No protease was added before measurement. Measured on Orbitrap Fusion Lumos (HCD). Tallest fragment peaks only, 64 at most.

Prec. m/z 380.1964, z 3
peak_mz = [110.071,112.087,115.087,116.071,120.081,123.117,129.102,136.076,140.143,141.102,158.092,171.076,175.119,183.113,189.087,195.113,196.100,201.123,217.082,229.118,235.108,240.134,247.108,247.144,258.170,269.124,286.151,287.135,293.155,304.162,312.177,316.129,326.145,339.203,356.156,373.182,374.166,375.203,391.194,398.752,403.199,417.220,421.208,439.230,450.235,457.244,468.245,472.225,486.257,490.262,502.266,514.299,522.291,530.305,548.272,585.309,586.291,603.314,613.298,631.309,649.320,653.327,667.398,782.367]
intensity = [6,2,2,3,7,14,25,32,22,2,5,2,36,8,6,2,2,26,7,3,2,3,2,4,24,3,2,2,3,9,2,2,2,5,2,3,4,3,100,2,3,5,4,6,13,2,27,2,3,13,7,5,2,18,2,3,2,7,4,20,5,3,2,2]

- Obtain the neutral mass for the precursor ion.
  A neutral mass of 1137.567 Da follows from (m/z − 1.00728) × 3.

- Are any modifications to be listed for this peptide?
  None to report.

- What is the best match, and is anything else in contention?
  EVKEYVSER
How sure: 0.99

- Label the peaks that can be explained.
  112.087 (imm R-NH3), 136.076 (imm Y), 158.092 (y1-NH3), 175.119 (y1), 189.087 (internal-SE-CO), 196.100 (y3++), 201.123 (a2), 217.082 (internal-SE), 229.118 (b2), 286.151 (y2-H2O), 287.135 (y2-NH3), 304.162 (y2), 339.203 (b3-H2O), 373.182 (y3-H2O), 374.166 (y3-NH3), 391.194 (y3), 403.199 (internal-KEY-H2O), 421.208 (internal-KEY), 468.245 (b4-H2O), 486.257 (b4), 490.262 (y4), 631.309 (b5-H2O), 649.320 (b5), 653.327 (y5), 782.367 (y6)

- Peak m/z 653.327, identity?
  m/z 653.327 is y5: the last 5 residues (YVSER), charge 1+.

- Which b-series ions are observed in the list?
  b2, b4 and b5.